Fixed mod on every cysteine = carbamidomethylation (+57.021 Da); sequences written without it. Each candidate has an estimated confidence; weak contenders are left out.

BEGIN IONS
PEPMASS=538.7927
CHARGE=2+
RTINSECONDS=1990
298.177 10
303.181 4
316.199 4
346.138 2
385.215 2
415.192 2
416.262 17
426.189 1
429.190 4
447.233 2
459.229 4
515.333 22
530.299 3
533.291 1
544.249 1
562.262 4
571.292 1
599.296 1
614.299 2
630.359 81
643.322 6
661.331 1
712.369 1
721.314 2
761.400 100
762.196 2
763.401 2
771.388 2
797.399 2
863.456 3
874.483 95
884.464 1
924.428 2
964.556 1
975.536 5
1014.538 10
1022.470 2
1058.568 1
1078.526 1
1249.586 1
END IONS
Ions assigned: b3-H2O (298.177) | y3 (303.181) | y4 (416.262) | b4 (447.233) | int LMDV (459.229) | y5 (515.333) | b5-H2O (544.249) | b5 (562.262) | y6 (630.359) | b6-H2O (643.322) | b6 (661.331) | y7 (761.400) | y8 (874.483) | b9-H2O (884.464) | y9 (975.536)
Rank 1: TTLMDVIAGR (confidence 99%)
Error: +1.2 ppm | Share of listed intensity explained: 86% | Backbone bonds with an ion: 7 of 9 | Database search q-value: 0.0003

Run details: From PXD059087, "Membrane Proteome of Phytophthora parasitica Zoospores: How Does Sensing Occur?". Sample species: Phytophthora nicotianae. Protease: trypsin. Instrument | timsTOF Pro.